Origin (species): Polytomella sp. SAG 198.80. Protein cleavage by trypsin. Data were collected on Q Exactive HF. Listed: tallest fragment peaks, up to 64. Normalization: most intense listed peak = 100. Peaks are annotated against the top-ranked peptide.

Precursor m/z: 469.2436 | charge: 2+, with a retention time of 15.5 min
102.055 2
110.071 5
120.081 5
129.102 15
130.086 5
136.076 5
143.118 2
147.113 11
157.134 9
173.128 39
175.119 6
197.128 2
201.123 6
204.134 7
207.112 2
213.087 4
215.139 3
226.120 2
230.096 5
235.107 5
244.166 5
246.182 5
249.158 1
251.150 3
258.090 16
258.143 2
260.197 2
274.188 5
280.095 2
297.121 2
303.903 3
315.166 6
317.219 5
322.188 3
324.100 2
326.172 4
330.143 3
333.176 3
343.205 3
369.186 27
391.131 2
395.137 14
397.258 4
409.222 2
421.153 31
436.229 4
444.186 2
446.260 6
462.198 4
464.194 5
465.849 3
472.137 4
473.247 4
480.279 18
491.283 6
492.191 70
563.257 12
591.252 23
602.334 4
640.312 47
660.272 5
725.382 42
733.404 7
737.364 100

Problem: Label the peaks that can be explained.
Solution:
  147.113 y1
  246.182 y2
  317.219 y3
  480.279 y4
  640.312 y5
  737.364 y6
  369.186 y6++
  201.123 b2
  129.102 y1-H2O
  130.086 y1-NH3
  173.128 a2
  207.112 internal-YA-CO
  230.096 internal-PC(cam)-CO
  235.107 internal-YA
  258.090 internal-PC(cam)
  324.100 internal-C(cam)Y
  395.137 internal-C(cam)YA
  421.153 internal-PC(cam)Y
  492.191 internal-PC(cam)YA
  136.076 immonium Y

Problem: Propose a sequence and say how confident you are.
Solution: {"SLPC(cam)YAVK": "very high, 99%"}

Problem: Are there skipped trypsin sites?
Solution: None present.

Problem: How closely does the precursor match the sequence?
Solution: With a calculated m/z of 469.2442, the error comes to -1.3 ppm.